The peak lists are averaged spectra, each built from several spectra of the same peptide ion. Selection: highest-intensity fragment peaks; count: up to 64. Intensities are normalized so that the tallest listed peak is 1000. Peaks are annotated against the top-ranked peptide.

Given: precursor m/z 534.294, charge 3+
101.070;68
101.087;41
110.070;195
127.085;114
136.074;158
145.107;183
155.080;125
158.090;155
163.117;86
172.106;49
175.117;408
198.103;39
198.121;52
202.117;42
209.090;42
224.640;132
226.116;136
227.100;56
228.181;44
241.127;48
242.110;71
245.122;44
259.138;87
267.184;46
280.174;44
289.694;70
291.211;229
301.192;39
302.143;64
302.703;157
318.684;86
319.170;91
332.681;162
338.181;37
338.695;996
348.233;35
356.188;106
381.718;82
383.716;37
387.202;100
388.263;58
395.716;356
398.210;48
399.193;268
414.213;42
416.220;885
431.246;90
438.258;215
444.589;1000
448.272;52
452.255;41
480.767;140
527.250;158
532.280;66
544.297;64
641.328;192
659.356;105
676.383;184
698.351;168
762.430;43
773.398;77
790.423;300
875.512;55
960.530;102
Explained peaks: 338.695 is b4 2+, 416.220 is y4, 175.117 is y1, 395.716 is b5 2+, 790.423 is b5, 399.193 is y4-NH3, 641.328 is y6, 676.383 is b4, 145.107 is whole tag, 698.351 is y7, 527.250 is y5-NH3, 158.090 is y1-NH3, 480.767 is b7 2+, 226.116 is PQ internal, 224.640 is b2 2+, 155.080 is GP internal, 127.085 is GP-CO internal, 659.356 is b4-NH3, 960.530 is b7, 387.202 is b5-NH3 2+, 319.170 is y3, 431.246 is b2-NH3, 773.398 is b5-NH3, 242.110 is PGS internal, 101.070 is imm. Q, 302.143 is y3-NH3, 448.272 is b2, 198.121 is PQ-CO internal, 398.210 is y4-H2O, 245.122 is y2-NH3, 762.430 is a5, 452.255 is b6 2+
Rank 1: [iTRAQ4plex]-FRLDNLGPQPGSR [firm]
Elemental formula: C67[13C]3H113N22[15N]O20

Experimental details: Source organism: Arabidopsis thaliana. Method used for fragmentation: HCD.